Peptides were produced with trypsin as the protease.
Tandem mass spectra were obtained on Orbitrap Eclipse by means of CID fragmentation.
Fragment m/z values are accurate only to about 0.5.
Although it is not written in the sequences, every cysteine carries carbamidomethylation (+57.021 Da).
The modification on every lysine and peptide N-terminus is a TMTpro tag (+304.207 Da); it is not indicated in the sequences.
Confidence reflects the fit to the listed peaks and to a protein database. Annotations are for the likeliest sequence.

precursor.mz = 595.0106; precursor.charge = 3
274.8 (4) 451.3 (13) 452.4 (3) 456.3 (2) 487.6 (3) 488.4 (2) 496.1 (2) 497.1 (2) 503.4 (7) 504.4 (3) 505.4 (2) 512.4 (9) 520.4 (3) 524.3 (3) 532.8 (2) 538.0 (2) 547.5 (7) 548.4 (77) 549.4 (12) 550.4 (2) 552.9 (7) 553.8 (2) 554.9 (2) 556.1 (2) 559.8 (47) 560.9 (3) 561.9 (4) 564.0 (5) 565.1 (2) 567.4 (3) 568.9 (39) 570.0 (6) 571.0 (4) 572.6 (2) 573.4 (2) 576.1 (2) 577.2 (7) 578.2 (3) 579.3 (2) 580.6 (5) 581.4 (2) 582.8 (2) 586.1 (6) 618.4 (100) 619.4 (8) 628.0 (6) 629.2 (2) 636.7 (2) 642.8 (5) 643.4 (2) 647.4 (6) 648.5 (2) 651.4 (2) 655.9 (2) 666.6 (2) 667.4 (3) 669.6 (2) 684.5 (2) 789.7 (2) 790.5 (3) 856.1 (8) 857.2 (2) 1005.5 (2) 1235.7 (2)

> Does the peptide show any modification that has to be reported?
No, none.

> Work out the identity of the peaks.
- 451.3: y1+
- 548.4: y2+
- 274.8: y2++
- 647.4: y3+
- 512.4: b6++
- 568.9: b7++
- 1235.7: b8+
- 559.8: b7-H2O++
- 452.4: y1+ isotope
- 648.5: y3+ isotope

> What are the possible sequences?
EDMLETLVPK - 0.99

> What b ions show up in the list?
b6, b7 and b8.

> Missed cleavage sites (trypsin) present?
Missed sites: 0.